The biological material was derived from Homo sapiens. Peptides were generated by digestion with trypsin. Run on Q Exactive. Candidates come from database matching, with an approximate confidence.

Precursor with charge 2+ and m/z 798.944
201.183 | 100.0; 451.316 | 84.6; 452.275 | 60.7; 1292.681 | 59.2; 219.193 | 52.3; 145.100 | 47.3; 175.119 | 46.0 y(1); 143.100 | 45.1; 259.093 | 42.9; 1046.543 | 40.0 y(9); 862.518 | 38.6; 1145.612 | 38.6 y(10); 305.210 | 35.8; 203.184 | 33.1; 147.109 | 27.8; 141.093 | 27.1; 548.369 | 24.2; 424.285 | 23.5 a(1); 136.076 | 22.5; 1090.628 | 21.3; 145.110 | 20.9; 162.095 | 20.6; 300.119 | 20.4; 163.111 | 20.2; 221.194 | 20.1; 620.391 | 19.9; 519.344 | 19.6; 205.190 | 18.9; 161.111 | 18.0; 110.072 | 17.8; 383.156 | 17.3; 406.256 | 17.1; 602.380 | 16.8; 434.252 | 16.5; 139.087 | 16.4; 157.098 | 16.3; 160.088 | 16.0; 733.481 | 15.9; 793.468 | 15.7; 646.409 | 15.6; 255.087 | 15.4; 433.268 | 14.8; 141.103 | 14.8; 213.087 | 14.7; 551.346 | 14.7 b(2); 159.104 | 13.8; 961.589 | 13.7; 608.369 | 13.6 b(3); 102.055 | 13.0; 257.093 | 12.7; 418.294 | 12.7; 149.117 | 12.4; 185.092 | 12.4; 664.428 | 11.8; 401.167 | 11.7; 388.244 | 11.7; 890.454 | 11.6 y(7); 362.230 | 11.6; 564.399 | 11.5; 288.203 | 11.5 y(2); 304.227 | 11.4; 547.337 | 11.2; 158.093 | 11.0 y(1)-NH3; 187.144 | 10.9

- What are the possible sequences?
  * [iTRAQ8plex]-FVGVQLC[Carbamidomethyl]NSLR [0.99]
Probably mixed in: [iTRAQ8plex]-TITLEVEPSDTIENVK[iTRAQ8plex] [z=3] - y(1) 451.32, b(2) 519.34, b(3) 620.39, y(3) 664.43, b(4) 733.48, y(4) 793.47, b(5) 862.52, b(6) 961.59, b(7) 1090.63